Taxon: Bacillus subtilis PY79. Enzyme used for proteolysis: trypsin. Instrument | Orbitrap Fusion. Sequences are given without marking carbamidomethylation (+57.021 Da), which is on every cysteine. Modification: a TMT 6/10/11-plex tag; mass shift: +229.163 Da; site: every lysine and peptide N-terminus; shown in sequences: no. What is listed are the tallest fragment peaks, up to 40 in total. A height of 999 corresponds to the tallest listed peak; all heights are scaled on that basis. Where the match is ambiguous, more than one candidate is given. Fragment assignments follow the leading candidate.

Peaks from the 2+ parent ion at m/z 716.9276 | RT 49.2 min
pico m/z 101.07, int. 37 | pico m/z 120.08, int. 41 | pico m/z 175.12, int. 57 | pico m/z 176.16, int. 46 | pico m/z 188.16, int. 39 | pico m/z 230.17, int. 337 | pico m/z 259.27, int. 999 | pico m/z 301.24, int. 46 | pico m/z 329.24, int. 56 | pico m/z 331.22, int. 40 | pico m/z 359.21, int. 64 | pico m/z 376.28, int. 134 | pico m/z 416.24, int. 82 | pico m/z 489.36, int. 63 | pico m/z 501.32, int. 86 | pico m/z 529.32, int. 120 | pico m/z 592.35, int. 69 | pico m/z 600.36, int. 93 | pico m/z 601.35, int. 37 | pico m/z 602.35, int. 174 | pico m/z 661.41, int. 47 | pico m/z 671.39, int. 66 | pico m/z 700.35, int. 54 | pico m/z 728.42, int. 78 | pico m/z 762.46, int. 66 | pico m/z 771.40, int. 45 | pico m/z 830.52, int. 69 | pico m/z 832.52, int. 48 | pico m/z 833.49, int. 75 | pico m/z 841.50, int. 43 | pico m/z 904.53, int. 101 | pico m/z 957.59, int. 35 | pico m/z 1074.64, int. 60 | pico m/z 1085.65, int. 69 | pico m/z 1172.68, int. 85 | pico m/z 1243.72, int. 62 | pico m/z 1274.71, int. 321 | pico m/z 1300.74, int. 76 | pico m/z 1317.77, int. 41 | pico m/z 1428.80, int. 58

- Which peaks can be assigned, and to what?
  230.17 cleaved tag, 331.22 a1+, 359.21 b1+, 376.28 y1+, 416.24 b2+, 501.32 a3+, 529.32 b3+, 592.35 y3+, 600.36 b4+, 671.39 b5+, 728.42 b6+, 762.46 y5+, 833.49 y6+, 841.50 b7+, 904.53 y7+, 1074.64 y9+

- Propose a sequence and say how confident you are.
  - EGIAAGLSEK (prob. 0.99)

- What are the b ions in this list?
  b1, b2, b3, b4, b5, b6 and b7.

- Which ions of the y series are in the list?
  y1, y3, y5, y6, y7 and y9.

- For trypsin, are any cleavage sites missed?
  No site was missed.